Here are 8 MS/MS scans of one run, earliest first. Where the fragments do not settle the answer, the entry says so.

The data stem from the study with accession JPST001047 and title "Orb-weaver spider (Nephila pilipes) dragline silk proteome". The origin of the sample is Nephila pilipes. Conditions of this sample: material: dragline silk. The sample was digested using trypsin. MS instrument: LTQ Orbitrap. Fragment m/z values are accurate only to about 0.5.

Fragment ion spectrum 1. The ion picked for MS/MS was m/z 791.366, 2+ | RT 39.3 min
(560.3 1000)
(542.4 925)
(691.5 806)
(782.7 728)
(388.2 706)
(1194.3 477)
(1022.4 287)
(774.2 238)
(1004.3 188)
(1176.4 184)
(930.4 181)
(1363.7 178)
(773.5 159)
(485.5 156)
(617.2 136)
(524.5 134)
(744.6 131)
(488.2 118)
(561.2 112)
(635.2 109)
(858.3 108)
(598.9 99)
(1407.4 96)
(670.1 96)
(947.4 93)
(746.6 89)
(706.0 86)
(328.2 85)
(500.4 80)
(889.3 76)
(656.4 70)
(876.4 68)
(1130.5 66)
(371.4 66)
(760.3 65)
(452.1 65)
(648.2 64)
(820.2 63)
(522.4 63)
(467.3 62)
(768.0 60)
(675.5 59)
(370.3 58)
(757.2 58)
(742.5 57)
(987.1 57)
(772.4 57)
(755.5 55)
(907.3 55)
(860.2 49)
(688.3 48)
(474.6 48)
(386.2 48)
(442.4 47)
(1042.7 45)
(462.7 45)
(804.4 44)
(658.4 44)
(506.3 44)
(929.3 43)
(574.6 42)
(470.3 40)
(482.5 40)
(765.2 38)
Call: AESFSIANSDGN[Deamidated]GRR [near certain, 99%]
Bond coverage: 8 of 14
Labelled peaks: 560.3 (y5); 542.4 (y5-H2O); 691.5 (y13 2+); 782.7 (precursor-H2O 2+); 388.2 (y3); 1194.3 (b12); 1022.4 (b10); 1004.3 (b10-H2O); 1176.4 (b12-H2O); 930.4 (y9-NH3); 1363.7 (y13-H2O); 617.2 (b6-H2O); 561.2 (y5 M+1); 635.2 (b6); 858.3 (y8-H2O); 1407.4 (b14); 947.4 (y9); 889.3 (b9-H2O); 876.4 (y8); 1130.5 (y11-NH3); 820.2 (b8); 675.5 (y6); 370.3 (y3-H2O); 907.3 (b9); 688.3 (b7-H2O); 929.3 (y9-H2O)

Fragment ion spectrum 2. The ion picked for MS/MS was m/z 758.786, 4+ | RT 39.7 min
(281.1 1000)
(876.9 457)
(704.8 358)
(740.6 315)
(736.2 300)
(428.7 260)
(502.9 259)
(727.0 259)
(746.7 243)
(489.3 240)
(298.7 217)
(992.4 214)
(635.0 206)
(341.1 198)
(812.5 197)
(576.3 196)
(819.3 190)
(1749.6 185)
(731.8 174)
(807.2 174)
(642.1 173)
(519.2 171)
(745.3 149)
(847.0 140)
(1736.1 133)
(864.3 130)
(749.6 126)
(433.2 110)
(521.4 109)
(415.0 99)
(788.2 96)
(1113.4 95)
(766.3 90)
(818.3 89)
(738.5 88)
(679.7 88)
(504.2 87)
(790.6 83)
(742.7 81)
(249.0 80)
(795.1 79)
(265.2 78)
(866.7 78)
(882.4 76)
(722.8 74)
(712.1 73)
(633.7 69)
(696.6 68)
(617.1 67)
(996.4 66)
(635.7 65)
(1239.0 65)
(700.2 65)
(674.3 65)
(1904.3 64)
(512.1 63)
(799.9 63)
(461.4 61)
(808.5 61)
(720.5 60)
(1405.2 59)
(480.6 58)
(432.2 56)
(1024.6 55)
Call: QC[Carbamidomethyl]SC[Carbamidomethyl]VC[Carbamidomethyl]SGGN[Deamidated]N[Deamidated]GGGGNNNVC[Carbamidomethyl]AVAC[Carbamidomethyl]SPGC[Carbamidomethyl]R [long shot, 35%] or QC[Carbamidomethyl]SC[Carbamidomethyl]VC[Carbamidomethyl]SGGNN[Deamidated]GGGGNNN[Deamidated]VC[Carbamidomethyl]AVAC[Carbamidomethyl]SPGC[Carbamidomethyl]R [long shot, 15%] or QC[Carbamidomethyl]SC[Carbamidomethyl]VC[Carbamidomethyl]SGGNN[Deamidated]GGGGNN[Deamidated]NVC[Carbamidomethyl]AVAC[Carbamidomethyl]SPGC[Carbamidomethyl]R [long shot, 10%] or QC[Carbamidomethyl]SC[Carbamidomethyl]VC[Carbamidomethyl]SGGNN[Deamidated]GGGGN[Deamidated]NNVC[Carbamidomethyl]AVAC[Carbamidomethyl]SPGC[Carbamidomethyl]R [long shot, 10%] or anything else [long shot, 30%]
Positional isomers that this scan does not fully resolve.
Labelled peaks (best match): 736.2 (y6); 489.3 (y4 or y9 2+); 635.0 (b5); 576.3 (y5); 1749.6 (y17); 807.2 (y7); 642.1 (b12 2+); 519.2 (b4-NH3); 847.0 (y16 2+); 864.3 (b7-H2O); 1113.4 (b22 2+); 818.3 (y15 2+); 795.1 (b6); 882.4 (b7); 617.1 (b5-H2O); 996.4 (b9)

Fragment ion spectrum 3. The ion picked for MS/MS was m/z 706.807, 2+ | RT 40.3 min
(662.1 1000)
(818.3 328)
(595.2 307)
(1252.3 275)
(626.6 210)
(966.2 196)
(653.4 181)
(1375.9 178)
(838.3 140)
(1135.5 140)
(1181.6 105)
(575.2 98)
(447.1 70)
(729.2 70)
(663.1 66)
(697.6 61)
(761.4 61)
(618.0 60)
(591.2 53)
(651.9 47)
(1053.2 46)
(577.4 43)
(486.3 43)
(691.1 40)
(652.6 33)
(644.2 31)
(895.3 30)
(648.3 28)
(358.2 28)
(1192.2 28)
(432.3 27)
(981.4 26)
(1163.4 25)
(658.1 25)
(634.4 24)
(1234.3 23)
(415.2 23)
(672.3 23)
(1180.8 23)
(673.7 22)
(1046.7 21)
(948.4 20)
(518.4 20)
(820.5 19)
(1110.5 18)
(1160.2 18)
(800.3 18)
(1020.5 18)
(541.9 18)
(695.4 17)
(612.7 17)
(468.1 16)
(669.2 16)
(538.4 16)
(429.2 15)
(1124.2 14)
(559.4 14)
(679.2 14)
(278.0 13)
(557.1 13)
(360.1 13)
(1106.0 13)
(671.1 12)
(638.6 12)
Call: GYGPGYGGEGASGAAAA [near certain, 99%]
Bond coverage: 10 of 16; Specificity: one end was not made by the enzyme
Labelled peaks: 818.3 (y11); 595.2 (b6); 1252.3 (b15); 966.2 (b11); 838.3 (b9); 1135.5 (y14); 1181.6 (b14); 575.2 (y8); 447.1 (y6); 761.4 (y10); 1053.2 (b12); 691.1 (b8-H2O); 895.3 (b10); 432.3 (b5); 981.4 (y12); 1163.4 (b14-H2O); 1234.3 (b15-H2O)

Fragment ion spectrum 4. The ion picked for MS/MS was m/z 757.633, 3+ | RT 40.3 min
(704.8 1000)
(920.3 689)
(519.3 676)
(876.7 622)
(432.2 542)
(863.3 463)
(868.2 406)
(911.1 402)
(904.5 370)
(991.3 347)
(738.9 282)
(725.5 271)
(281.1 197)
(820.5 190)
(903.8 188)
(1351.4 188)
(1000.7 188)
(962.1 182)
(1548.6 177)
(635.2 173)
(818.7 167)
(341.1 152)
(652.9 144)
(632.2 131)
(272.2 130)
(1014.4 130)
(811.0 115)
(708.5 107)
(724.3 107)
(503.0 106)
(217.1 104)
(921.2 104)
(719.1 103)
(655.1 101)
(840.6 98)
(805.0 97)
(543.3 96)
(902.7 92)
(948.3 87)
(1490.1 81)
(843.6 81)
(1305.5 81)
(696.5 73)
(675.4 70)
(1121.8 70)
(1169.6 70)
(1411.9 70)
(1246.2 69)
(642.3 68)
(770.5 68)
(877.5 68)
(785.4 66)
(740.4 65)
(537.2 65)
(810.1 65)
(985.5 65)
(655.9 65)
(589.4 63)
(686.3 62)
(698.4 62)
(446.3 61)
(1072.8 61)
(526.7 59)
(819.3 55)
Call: QC[Carbamidomethyl]SC[Carbamidomethyl]VC[Carbamidomethyl]N[Deamidated]GGGGGNVC[Carbamidomethyl]AISC[Carbamidomethyl]PR [very likely, 90%] or QC[Carbamidomethyl]SC[Carbamidomethyl]VC[Carbamidomethyl]NGGGGGN[Deamidated]VC[Carbamidomethyl]AISC[Carbamidomethyl]PR [long shot, 10%]
Positional isomers that this scan does not fully resolve.
Bond coverage: 11 of 20
Labelled peaks (best match): 704.8 (b14 2+); 920.3 (b18 2+); 519.3 (y4); 876.7 (b17 2+); 432.2 (y3); 863.3 (y7); 868.2 (y17 2+); 911.1 (b18-H2O 2+); 738.9 (y15 2+); 820.5 (b16 2+); 1000.7 (b19 2+); 635.2 (b5); 818.7 (y16 2+); 652.9 (y13 2+); 632.2 (y5); 272.2 (y2); 655.1 (b13 2+); 948.3 (y18 2+); 589.4 (b12-H2O 2+); 686.3 (y6-NH3)

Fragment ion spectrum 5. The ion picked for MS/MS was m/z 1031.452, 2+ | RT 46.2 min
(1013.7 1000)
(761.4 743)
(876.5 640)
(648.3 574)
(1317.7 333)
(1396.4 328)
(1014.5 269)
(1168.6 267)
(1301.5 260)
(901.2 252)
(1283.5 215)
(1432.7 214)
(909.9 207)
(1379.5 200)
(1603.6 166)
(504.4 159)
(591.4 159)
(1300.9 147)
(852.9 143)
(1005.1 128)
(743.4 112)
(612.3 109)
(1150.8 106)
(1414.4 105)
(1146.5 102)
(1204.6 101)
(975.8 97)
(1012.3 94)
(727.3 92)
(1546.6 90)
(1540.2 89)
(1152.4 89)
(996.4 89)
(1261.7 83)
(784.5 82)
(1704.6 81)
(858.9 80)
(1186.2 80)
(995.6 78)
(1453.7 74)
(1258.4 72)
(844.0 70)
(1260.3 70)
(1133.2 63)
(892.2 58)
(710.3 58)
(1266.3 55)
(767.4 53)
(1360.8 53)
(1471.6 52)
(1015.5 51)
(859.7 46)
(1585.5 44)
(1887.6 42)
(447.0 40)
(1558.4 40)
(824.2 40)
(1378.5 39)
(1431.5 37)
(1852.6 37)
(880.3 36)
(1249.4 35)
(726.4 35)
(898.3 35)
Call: GWNTGNN[Deamidated]GGGNGVDLGSGSGGAR [toss-up, 60%] or GWNTGNNGGGN[Deamidated]GVDLGSGSGGAR [long shot, 35%]
Positional isomers that this scan does not fully resolve.
Labelled peaks (best match): 761.4 (y9); 876.5 (y10); 648.3 (y8); 1317.7 (y16); 1396.4 (b15-H2O); 1168.6 (b13-H2O); 1301.5 (b14); 1283.5 (b14-H2O); 1432.7 (y17); 909.9 (y21 2+); 1603.6 (y19); 504.4 (y6); 591.4 (y7); 852.9 (y20 2+); 743.4 (y9-H2O); 612.3 (b6-H2O); 1414.4 (b15); 1146.5 (y13); 1012.3 (b11-H2O); 727.3 (b7-H2O); 1546.6 (y18); 784.5 (b8-H2O); 1704.6 (y20); 1453.7 (b16-H2O); 844.0 (y20-H2O 2+); 1471.6 (b16); 1887.6 (b22); 898.3 (b10-H2O)

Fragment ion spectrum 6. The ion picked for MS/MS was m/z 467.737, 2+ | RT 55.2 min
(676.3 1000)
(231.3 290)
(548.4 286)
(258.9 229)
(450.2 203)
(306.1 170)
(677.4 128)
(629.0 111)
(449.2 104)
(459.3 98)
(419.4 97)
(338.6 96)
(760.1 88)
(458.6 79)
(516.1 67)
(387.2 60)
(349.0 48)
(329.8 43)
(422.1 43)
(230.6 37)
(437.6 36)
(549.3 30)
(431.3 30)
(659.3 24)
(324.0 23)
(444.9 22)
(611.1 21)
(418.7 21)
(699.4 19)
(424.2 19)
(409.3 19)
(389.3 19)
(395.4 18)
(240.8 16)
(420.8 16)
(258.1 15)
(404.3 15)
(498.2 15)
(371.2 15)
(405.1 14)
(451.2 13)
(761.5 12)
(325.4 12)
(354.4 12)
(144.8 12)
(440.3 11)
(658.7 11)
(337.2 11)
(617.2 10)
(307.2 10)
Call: GSLQ[Deamidated]ELMR [toss-up, 50%] or anything else [toss-up, 50%]
Labelled peaks: 548.4 (y4); 306.1 (y2); 419.4 (y3); 760.1 (b7); 516.1 (b5); 387.2 (b4); 549.3 (y4 M+1); 659.3 (y5-H2O)

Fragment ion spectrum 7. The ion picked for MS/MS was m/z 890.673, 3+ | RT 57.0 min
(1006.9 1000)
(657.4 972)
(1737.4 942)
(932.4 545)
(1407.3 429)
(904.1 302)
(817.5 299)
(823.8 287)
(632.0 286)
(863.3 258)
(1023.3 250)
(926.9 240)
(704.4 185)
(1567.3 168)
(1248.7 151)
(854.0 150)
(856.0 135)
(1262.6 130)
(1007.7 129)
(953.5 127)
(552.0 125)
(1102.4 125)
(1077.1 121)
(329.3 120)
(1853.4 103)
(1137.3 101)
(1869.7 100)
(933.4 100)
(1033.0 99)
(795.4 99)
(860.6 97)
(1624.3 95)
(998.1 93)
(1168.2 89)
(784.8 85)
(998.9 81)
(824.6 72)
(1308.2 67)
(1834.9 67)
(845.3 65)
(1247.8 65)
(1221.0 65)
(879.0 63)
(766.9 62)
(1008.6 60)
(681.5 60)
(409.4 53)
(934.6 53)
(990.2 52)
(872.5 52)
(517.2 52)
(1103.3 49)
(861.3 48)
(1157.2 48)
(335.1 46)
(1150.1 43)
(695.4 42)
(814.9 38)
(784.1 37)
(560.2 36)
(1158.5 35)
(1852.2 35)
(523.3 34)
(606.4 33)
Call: NGGQC[Carbamidomethyl]SC[Carbamidomethyl]VC[Carbamidomethyl]GGGNVC[Carbamidomethyl]GIDC[Carbamidomethyl]PPQC[Carbamidomethyl]R picked at isotope +1 [very likely, 90%]
Bond coverage: 18 of 23
Labelled peaks: 1006.9 (b19 2+); 657.4 (y5); 1737.4 (b17); 932.4 (y7); 1407.3 (b14); 904.1 (y16 2+); 817.5 (y6); 823.8 (y15 2+); 632.0 (y10 2+); 863.3 (b8); 1023.3 (b9); 926.9 (b18 2+); 704.4 (b14 2+); 1567.3 (b15); 1262.6 (y10); 953.5 (y17 2+); 552.0 (y9 2+); 1102.4 (y9); 1077.1 (y19 2+); 329.3 (y5 2+); 1137.3 (b11); 933.4 (y7 M+1); 795.4 (y14 2+); 860.6 (b17-H2O 2+); 998.1 (b19-H2O 2+); 1168.2 (b22 2+); 1308.2 (b13); 845.3 (b8-H2O); 1247.8 (b23 2+); 1221.0 (y21 2+); 766.9 (y13 2+); 681.5 (y11 2+); 409.4 (y6 2+); 517.2 (b5); 1103.3 (y9 M+1); 1157.2 (y20 2+); 335.1 (y2); 695.4 (b14-H2O 2+); 814.9 (y15-H2O 2+); 560.2 (y4); 523.3 (y8 2+)

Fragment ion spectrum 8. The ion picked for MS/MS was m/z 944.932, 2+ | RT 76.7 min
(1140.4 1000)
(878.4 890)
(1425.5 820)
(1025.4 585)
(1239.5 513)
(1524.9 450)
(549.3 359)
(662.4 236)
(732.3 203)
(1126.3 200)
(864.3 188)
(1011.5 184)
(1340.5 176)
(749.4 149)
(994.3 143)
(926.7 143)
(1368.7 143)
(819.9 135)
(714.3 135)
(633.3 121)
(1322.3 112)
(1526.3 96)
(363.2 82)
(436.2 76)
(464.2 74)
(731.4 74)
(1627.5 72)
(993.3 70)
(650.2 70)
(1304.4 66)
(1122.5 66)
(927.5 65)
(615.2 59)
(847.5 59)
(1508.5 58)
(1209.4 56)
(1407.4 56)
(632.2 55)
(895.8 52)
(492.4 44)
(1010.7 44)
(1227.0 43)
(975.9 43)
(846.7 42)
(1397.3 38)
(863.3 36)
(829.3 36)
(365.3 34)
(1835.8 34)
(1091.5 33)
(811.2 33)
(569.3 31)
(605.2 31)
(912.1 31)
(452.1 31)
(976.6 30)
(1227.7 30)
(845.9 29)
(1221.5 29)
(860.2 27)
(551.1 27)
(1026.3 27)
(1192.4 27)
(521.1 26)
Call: YSNVGEVDFN[Deamidated]TIGETSR [near certain, 99%]
Bond coverage: 13 of 16
Labelled peaks: 1140.4 (y10); 878.4 (y8); 1425.5 (y13); 1025.4 (y9); 1239.5 (y11); 1524.9 (y14); 549.3 (y5); 662.4 (y6); 732.3 (b7-NH3); 1126.3 (b10); 864.3 (b8); 1011.5 (b9); 1340.5 (b12); 749.4 (b7); 994.3 (b9-NH3); 1368.7 (y12); 819.9 (y15 2+); 633.3 (b6-NH3); 363.2 (y3); 436.2 (a4); 464.2 (b4); 731.4 (b7-H2O); 993.3 (b9-H2O); 650.2 (b6); 1122.5 (y10-H2O); 847.5 (b8-NH3); 1508.5 (b14-H2O); 1209.4 (b11-H2O); 632.2 (b6-H2O); 492.4 (y4); 365.3 (b3); 1227.7 (b11); 1221.5 (y11-H2O); 1026.3 (y9 M+1); 521.1 (b5)